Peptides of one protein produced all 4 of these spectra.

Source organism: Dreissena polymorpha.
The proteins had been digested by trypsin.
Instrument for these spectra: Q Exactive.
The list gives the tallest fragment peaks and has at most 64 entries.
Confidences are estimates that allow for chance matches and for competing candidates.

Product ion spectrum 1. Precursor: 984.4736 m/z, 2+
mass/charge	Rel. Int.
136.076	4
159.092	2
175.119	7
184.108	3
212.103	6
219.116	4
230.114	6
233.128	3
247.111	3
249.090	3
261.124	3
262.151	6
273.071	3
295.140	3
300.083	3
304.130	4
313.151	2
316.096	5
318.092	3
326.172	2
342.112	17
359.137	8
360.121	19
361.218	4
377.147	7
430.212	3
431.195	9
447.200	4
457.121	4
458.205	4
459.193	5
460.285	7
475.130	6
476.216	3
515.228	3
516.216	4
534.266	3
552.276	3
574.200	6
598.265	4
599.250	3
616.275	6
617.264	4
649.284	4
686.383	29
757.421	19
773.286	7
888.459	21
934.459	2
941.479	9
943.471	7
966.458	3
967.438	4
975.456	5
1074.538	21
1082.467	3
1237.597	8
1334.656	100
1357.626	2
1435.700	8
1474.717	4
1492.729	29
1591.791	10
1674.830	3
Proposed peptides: {"QTM[Oxidation]VGTPYWMAPEVVSR": 0.99}
Ions assigned: {"175.12": "y1", "262.15": "y2", "361.22": "y3", "460.29": "y4", "686.38": "y6", "757.42": "y7", "888.46": "y8", "1074.54": "y9", "1237.60": "y10", "1334.66": "y11", "1435.70": "y12", "1492.73": "y13", "1591.79": "y14", "230.11": "b2", "377.15": "b3", "476.22": "b4", "1474.72": "y13-H2O", "1674.83": "y15-CH4SO", "212.10": "b2-H2O", "313.15": "b3-CH4SO", "359.14": "b3-H2O", "360.12": "b3-NH3", "458.21": "b4-H2O", "459.19": "b4-NH3", "515.23": "b5-H2O", "516.22": "b5-NH3", "616.28": "b6-H2O", "617.26": "b6-NH3", "975.46": "precursor-H2O++", "219.12": "internal-M[Oxidation]V-CO", "233.13": "internal-PY-CO", "247.11": "internal-M[Oxidation]V", "249.09": "internal-TM[Oxidation]", "261.12": "internal-PY", "304.13": "internal-M[Oxidation]VG", "326.17": "internal-PEV", "447.20": "internal-PYW", "136.08": "imm. Y", "159.09": "imm. W"}

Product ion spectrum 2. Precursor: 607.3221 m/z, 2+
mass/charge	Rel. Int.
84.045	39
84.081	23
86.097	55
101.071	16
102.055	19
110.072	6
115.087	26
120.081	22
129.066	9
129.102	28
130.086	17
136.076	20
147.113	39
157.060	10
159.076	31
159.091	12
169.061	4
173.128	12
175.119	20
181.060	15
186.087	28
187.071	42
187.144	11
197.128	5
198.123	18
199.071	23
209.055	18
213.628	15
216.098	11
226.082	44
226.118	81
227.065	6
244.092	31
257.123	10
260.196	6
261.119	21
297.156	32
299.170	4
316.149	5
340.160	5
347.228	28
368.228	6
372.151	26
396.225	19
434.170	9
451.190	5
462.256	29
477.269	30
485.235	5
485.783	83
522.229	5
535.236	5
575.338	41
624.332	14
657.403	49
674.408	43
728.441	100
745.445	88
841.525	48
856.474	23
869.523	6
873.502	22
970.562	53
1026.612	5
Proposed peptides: {"ENPQAVIDSLK": 0.99}
Ions assigned: {"147.11": "y1", "260.20": "y2", "347.23": "y3", "462.26": "y4", "575.34": "y5", "674.41": "y6", "745.45": "y7", "873.50": "y8", "970.56": "y9", "485.78": "y9++", "244.09": "b2", "129.10": "y1-H2O", "130.09": "y1-NH3", "856.47": "y8-NH3", "477.27": "y9-NH3++", "226.08": "b2-H2O", "227.07": "b2-NH3", "451.19": "b4-H2O", "522.23": "b5-H2O", "102.06": "a1", "216.10": "a2", "198.12": "internal-PQ-CO", "226.12": "internal-PQ", "297.16": "internal-PQA", "299.17": "internal-QAV", "316.15": "internal-IDS", "340.16": "internal-NPQ", "396.23": "internal-PQAV", "624.33": "internal-PQAVID", "84.05": "imm. E-H2O", "84.08": "imm. K-NH3", "86.10": "imm. L/I", "101.07": "imm. Q"}

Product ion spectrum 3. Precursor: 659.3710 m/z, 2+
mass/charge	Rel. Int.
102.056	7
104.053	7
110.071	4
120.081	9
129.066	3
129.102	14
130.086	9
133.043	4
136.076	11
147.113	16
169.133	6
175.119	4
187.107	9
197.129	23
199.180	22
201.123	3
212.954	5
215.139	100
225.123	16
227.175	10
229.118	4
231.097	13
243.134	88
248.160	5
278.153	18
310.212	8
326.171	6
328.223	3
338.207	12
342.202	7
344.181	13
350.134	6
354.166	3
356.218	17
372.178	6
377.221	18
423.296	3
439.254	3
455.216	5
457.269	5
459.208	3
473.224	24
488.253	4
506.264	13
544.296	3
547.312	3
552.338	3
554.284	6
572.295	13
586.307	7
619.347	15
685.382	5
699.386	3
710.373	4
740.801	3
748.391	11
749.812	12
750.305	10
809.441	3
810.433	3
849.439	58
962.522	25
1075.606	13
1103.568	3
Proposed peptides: {"ELLITEIEVMK": 0.99}
Ions assigned: {"147.11": "y1", "278.15": "y2", "377.22": "y3", "506.26": "y4", "619.35": "y5", "748.39": "y6", "849.44": "y7", "962.52": "y8", "1075.61": "y9", "243.13": "b2", "356.22": "b3", "699.39": "b6", "129.10": "y1-H2O", "130.09": "y1-NH3", "488.25": "y4-H2O", "225.12": "b2-H2O", "338.21": "b3-H2O", "552.34": "b5-H2O", "102.06": "a1", "215.14": "a2", "328.22": "a3", "199.18": "internal-LL-CO", "201.12": "internal-EV-CO", "227.18": "internal-LL", "229.12": "internal-EV", "231.10": "internal-TE", "326.17": "internal-ITE-H2O", "342.20": "internal-IEV", "344.18": "internal-ITE", "354.17": "internal-EIE-H2O", "372.18": "internal-EIE", "457.27": "internal-LITE", "473.22": "internal-TEIE", "104.05": "imm. M"}

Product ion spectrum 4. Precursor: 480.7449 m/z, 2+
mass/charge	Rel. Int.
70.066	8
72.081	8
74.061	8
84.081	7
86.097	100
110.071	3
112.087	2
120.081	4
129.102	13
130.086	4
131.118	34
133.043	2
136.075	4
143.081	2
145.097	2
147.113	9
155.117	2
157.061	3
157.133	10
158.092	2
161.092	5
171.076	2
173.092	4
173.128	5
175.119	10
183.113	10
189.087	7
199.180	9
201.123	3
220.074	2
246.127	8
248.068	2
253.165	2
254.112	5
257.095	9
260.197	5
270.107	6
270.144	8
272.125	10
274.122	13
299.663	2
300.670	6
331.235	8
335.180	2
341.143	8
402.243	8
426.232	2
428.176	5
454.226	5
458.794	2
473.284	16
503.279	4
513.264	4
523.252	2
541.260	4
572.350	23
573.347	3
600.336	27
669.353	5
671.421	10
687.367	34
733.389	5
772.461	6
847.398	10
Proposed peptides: {"LC[Carbamidomethyl]SPGDALK": 0.99}
Ions assigned: {"147.11": "y1", "260.20": "y2", "331.24": "y3", "503.28": "y5", "600.34": "y6", "300.67": "y6++", "687.37": "y7", "847.40": "y8", "274.12": "b2", "129.10": "y1-H2O", "130.09": "y1-NH3", "669.35": "y7-H2O", "335.18": "y7-H2O++", "246.13": "a2", "220.07": "internal-C[Carbamidomethyl]S-CO", "248.07": "internal-C[Carbamidomethyl]S", "270.11": "internal-PGD", "341.14": "internal-PGDA", "454.23": "internal-PGDAL", "70.07": "imm. P", "84.08": "imm. K-NH3", "86.10": "imm. L/I", "133.04": "imm. C(cam)"}

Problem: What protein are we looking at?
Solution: non-specific serine/threonine protein kinase (DPMN_004239, A0A9D4MPZ4).

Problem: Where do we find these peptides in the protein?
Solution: ENPQAVIDSLK (82-92), LCSPGDALK (200-208), ELLITEIEVMK (251-261), QTMVGTPYWMAPEVVSR (365-381).

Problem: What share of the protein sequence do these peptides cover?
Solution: Of 486 residues, they cover 48 (10%).